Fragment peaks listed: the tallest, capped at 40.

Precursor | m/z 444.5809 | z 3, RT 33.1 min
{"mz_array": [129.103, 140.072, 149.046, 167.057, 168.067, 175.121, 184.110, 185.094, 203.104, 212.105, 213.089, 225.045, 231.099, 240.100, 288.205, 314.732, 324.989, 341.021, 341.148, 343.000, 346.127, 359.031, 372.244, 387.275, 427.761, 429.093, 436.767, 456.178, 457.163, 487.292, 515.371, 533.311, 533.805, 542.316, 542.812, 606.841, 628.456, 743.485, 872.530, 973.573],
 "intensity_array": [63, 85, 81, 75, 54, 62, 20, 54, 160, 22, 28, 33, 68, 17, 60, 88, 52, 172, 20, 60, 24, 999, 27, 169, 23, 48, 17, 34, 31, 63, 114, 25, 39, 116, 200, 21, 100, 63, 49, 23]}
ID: TEQTEDLKRVL
Confidence in the match: confident
Modifications: none
Elemental formula: C56H98N16O21
Precursor mass error: +8.7 ppm
Matched intensity: 40%
Precursor neutral mass: 1330.721 Da
Stretches of unproven order: T1-E2, R9-L11
Peak assignments: a_2 (203.104), b_2-H2O (213.089), b_2 (231.099), y_5 2+ (314.732), b_3-H2O (341.148), internal TED (346.127), y_6 2+ (372.244), y_3 (387.275), y_7-H2O 2+ (427.761), y_7 2+ (436.767), y_8 2+ (487.292), y_4 (515.371), y_9-H2O 2+ (542.316), y_9-NH3 2+ (542.812), y_10-H2O 2+ (606.841), y_5 (628.456), y_6 (743.485), y_7 (872.530), y_8 (973.573)

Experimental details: Sample source (organism): Homo sapiens. The technique used to fragment the peptides was HCD.